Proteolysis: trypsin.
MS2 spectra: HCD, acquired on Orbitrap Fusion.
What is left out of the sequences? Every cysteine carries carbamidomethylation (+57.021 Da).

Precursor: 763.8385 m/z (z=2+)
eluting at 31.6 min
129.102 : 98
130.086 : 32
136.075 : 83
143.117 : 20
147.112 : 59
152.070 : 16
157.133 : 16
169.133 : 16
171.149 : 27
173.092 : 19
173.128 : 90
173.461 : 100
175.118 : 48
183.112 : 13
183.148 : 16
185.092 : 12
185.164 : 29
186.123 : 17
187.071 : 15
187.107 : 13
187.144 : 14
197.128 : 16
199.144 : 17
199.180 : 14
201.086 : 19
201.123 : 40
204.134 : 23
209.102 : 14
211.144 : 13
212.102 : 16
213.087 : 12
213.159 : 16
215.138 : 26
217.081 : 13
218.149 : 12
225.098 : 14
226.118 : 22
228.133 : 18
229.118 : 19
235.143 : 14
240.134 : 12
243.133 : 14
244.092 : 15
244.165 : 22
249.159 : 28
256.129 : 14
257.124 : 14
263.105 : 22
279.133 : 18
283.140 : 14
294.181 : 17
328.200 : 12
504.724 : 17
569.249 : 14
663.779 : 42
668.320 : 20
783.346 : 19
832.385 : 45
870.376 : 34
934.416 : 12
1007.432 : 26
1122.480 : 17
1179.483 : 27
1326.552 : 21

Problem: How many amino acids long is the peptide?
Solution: Residue count: 13.

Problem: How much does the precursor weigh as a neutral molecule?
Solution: That works out to 1525.662 Da: (m/z − 1.00728) × 2.

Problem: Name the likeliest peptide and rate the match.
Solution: SIFGDHSDVYACR (prob. 0.99)

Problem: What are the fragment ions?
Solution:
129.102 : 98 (?)
130.086 : 32 (?)
136.075 : 83 (immonium Y)
143.117 : 20 (?)
147.112 : 59 (?)
152.070 : 16 (?)
157.133 : 16 (?)
169.133 : 16 (?)
171.149 : 27 (?)
173.092 : 19 (?)
173.128 : 90 (a(2))
173.461 : 100 (?)
175.118 : 48 (y(1))
183.112 : 13 (b(2)-H2O)
183.148 : 16 (?)
185.092 : 12 (?)
185.164 : 29 (?)
186.123 : 17 (?)
187.071 : 15 (?)
187.107 : 13 (?)
187.144 : 14 (?)
197.128 : 16 (?)
199.144 : 17 (?)
199.180 : 14 (?)
201.086 : 19 (?)
201.123 : 40 (b(2))
204.134 : 23 (?)
209.102 : 14 (?)
211.144 : 13 (?)
212.102 : 16 (?)
213.087 : 12 (?)
213.159 : 16 (?)
215.138 : 26 (?)
217.081 : 13 (?)
218.149 : 12 (?)
225.098 : 14 (?)
226.118 : 22 (?)
228.133 : 18 (?)
229.118 : 19 (?)
235.143 : 14 (?)
240.134 : 12 (?)
243.133 : 14 (?)
244.092 : 15 (?)
244.165 : 22 (?)
249.159 : 28 (?)
256.129 : 14 (?)
257.124 : 14 (?)
263.105 : 22 (?)
279.133 : 18 (?)
283.140 : 14 (?)
294.181 : 17 (?)
328.200 : 12 (?)
504.724 : 17 (?)
569.249 : 14 (y(4))
663.779 : 42 (y(11)(2+))
668.320 : 20 (y(5))
783.346 : 19 (y(6))
832.385 : 45 (?)
870.376 : 34 (y(7))
934.416 : 12 (?)
1007.432 : 26 (y(8))
1122.480 : 17 (?)
1179.483 : 27 (y(10))
1326.552 : 21 (y(11))

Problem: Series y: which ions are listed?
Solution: y1, y4, y5, y6, y7, y8, y10 and y11.